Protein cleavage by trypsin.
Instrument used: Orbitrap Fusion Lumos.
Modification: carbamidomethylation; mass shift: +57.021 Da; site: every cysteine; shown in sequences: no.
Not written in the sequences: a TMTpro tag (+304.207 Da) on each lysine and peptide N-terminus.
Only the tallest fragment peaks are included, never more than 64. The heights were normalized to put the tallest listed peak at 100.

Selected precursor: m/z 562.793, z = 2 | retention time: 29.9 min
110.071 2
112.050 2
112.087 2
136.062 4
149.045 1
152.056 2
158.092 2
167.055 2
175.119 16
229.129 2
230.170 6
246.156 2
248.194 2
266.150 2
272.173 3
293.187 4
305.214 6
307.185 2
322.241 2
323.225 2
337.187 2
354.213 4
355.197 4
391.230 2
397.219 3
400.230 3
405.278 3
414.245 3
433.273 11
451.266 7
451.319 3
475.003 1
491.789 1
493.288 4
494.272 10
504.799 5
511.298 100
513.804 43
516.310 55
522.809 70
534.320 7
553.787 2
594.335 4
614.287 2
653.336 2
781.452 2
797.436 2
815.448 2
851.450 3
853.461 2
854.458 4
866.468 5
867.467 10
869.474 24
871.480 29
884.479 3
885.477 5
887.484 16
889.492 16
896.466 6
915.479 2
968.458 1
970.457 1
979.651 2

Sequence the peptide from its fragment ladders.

The precursor ion (m/z 562.793, charge 2+) has a neutral mass of 1123.571 Da.

Beginning at water plus a proton (19.018), read the y ions from the C-terminus:
y1 175.119: +156.101 = R
y2 246.156: +71.037 = A
y4 414.245: +168.089 = a mass that would fit A + P
y5 511.298: +97.053 = P
Between the last y ion and the whole peptide (MH+): 613.28 = an unresolved gap

b series, N-terminal end first, starting from the mass of a proton (1.007):
b1 433.273: +432.266 = Q with the terminal +304.21
b2 614.287: +181.014 = T(+79.97)

Reading, N- to C-terminus: QT(ph)P(168.089 Da)AR (unresolved stretches are given as masses).

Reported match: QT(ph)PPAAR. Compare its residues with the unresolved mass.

168.089 = PA (calculated 168.090)
Whole peptide: calculated 1123.571 Da, measured 1123.571.

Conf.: 99%
Ion assignments: 112.087 [R-NH3 immonium]; 158.092 [y1-NH3]; 175.119 [y1]; 229.129 [y2-NH3]; 246.156 [y2]; 266.150 [int. PPA]; 305.214 [tag ion]; 337.187 [int. PPAA]; 397.219 [y4-NH3]; 405.278 [a1]; 414.245 [y4]; 433.273 [b1]; 494.272 [y5-NH3]; 511.298 [y5]; 513.804 [p-H3PO4^2+]; 516.310 [b2-H3PO4]; 553.787 [p-H2O^2+]; 594.335 [y6-H3PO4]; 614.287 [b2]; 781.452 [b5-H3PO4]